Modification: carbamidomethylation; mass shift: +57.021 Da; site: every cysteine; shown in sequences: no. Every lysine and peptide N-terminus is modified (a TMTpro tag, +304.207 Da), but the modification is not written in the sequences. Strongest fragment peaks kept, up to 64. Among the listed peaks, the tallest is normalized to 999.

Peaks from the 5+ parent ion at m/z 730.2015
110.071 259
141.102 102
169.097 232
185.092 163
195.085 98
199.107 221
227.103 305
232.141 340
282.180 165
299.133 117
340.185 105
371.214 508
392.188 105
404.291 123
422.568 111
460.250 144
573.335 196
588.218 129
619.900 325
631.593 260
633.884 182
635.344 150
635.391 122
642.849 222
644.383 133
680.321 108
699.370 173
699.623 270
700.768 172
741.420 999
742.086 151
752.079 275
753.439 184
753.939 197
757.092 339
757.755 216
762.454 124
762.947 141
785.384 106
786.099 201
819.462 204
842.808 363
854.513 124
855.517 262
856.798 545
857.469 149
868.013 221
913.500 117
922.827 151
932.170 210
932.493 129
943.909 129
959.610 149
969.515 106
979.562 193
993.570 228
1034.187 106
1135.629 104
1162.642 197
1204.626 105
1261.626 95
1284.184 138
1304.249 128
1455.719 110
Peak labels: 110.07 is H immonium, 232.14 is y2, 282.18 is IPA internal, 299.13 is SPN internal, 340.19 is PEI internal, 371.21 is y7²⁺, 404.29 is b1, 460.25 is y4, 573.34 is y5, 633.88 is b9²⁺, 644.38 is y6, 741.42 is y7, 753.44 is b11-H2O²⁺, 753.94 is b11-H2O²⁺ isotope, 757.09 is b17³⁺, 762.45 is b11²⁺, 786.10 is b18³⁺, 854.51 is y8, 868.01 is b13²⁺, 959.61 is b6, 969.52 is b23³⁺, 1284.18 is b20²⁺
Sequence: VLLSLEHGLWAPNLHFHSPNPEIPALLDGR
Estimated confidence: 90%
Theoretical neutral mass: 3645.9745 Da; Precursor mass error: -0.9 ppm; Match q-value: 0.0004; Organism: Homo sapiens; Neutral mass: 3645.971 Da

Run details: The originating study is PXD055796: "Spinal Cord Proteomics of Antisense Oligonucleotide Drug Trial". This one is from Homo sapiens. The sample: run type: fraction series; material: spinal cord tissue; extract: high-pH reversed-phase peptide fraction; fraction: 28. enzyme=trypsin. Mass spectrometer: Orbitrap Astral. Fragmentation method: HCD.